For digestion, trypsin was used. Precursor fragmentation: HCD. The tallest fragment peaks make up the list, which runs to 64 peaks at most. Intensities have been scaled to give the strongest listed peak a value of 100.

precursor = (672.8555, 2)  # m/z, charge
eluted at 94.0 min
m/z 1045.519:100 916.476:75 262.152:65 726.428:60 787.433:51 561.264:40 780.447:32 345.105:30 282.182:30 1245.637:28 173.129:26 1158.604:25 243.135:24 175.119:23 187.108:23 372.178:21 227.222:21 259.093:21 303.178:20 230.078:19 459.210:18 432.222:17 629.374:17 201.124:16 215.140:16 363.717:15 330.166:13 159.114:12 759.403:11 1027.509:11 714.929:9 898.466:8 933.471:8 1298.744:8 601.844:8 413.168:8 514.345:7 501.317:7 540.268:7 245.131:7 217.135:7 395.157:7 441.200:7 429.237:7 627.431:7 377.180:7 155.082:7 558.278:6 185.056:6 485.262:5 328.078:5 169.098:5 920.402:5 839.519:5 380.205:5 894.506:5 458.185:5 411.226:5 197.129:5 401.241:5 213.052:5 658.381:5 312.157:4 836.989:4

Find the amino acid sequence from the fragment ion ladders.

For the precursor at m/z 672.8555 in charge state 2+, the neutral mass is 1343.696 Da.

The y series goes from the C-terminus, and its starting value is water plus a proton (19.018):
y1 175.119: +156.101 = R
y2 303.178: +128.059 = Q
y3 432.222: +129.044 = E
y4 561.264: +129.042 = E
y6 787.433: +226.169 = perhaps L/I + L/I
y7 916.476: +129.043 = E
y8 1045.519: +129.043 = E
y9 1158.604: +113.085 = L/I
y10 1245.637: +87.033 = S
Interval from the last y ion to the full peptide (MH+): 99.07 = V

Beginning at a proton (1.007), read the b ions from the N-terminus:
b2 187.108: +186.101 = maybe S + V; order not shown
b4 429.237: +242.129 = maybe E + L/I, or K + N; order not shown
b5 558.278: +129.041 = E

From these steps alone: VSLEE<gap 226.169>EEQR. I and L are not distinguished.

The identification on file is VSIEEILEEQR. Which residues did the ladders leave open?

IL weighs 226.168, for the gap of 226.169.
Whole peptide: calculated 1343.693 Da, measured 1343.696.

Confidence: very strong, 99%
Identified fragments:
mz,ion
159.114,a2
169.098,b2-H2O
173.129,internal-SI-CO
175.119,y1
187.108,b2
201.124,internal-SI
215.140,internal-IE-CO
243.135,internal-IE
259.093,internal-EE
282.182,b3-H2O
303.178,y2
312.157,internal-SIE-H2O
330.166,internal-SIE
372.178,internal-IEE
401.241,a4
411.226,b4-H2O
429.237,b4
432.222,y3
459.210,internal-SIEE
485.262,internal-IEEI
540.268,b5-H2O
558.278,b5
561.264,y4
787.433,y6
898.466,y7-H2O
916.476,y7
1027.509,y8-H2O
1045.519,y8
1158.604,y9
1245.637,y10
Probable co-eluting peptide: VSDPFSSEAEQLPGAGIVGR (3+, m/z 672.67): y5 501.317, y7 629.374, y8 726.428, b9 920.402